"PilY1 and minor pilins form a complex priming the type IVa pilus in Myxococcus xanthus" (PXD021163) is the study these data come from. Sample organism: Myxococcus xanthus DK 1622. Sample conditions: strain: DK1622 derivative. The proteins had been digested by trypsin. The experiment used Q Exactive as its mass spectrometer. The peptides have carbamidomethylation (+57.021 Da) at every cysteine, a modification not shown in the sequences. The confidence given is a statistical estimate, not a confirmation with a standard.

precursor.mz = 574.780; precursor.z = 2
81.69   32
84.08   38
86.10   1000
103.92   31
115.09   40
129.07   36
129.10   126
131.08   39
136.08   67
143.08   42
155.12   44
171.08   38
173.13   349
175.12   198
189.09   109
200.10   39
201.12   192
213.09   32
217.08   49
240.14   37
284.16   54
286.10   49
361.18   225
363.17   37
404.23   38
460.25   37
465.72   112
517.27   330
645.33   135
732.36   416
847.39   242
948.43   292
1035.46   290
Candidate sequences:
1) LSTDSQGVGER | confident
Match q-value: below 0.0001
Protein: Methyl-accepting chemotaxis protein (MXAN_6962, Q1CWZ6)
Observed mass: 1147.545 Da
Peak assignments:
Imm-L/I: 86.10
int ST-H2O: 171.08
a2: 173.13
y1: 175.12
int ST: 189.09
b2: 201.12
int TD: 217.08
b3-H2O: 284.16
y3: 361.18
y4: 460.25
y9-H2O++: 465.72
y5: 517.27
y6: 645.33
y7: 732.36
y8: 847.39
y9: 948.43
y10: 1035.46